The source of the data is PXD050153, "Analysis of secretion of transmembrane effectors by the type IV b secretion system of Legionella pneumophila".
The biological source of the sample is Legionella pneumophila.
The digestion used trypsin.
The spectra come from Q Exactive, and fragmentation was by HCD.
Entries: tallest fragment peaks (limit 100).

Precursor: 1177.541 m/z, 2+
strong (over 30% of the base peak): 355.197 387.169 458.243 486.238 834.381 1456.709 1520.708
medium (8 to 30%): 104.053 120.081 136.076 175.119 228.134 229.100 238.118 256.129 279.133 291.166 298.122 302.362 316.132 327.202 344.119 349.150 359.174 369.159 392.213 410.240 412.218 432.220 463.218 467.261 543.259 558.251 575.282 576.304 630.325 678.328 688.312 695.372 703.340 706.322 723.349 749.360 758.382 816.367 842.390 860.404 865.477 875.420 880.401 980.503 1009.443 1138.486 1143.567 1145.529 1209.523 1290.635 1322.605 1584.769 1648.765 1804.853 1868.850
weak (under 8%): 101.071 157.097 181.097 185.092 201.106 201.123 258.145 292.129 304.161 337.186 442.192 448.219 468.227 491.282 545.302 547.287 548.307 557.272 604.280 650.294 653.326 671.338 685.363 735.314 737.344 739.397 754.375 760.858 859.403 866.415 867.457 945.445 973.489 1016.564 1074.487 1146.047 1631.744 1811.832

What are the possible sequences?
MPSAVGYQPTLAEEMGM[Oxidation]LQER, 0.98

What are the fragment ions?
mz,ion
1520.71,y13
1456.71,y13-CH4SO
355.20,PSAV internal
387.17,b4
834.38,b8
486.24,b5
458.24,a5
256.13,PSA internal
1209.52,y10
369.16,b4-H2O
706.32,b7
1868.85,y16
1804.85,y16-CH4SO
543.26,b6
1648.77,y14
575.28,PSAVGY internal
238.12,PSA-H2O internal
678.33,a7
136.08,imm Y
1009.44,y8
749.36,y6
1138.49,y9
359.17,a4
880.40,y7
1145.53,y10-CH4SO
316.13,b3
349.15,GYQ internal
816.37,b8-H2O
175.12,y1
1584.77,y14-CH4SO
432.22,y3
229.10,b2
228.13,AVG internal
688.31,b7-H2O
104.05,imm M
298.12,b3-H2O
1322.61,y11
412.22,PSAVG internal
201.11,a2
101.07,imm Q
1074.49,y9-CH4SO
468.23,b5-H2O
1631.74,y14-NH3
304.16,y2
545.30,y4
945.45,y8-CH4SO
685.36,y6-CH4SO
1811.83,y15
258.15,SAV internal
760.86,y13++
448.22,VGYQ internal

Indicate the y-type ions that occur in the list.
y1, y2, y3, y4, y6, y7, y8, y9, y10, y11, y13, y14, y15 and y16.

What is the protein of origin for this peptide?
ATP synthase subunit beta (atpD, Q5ZRA1), residues 260 to 280.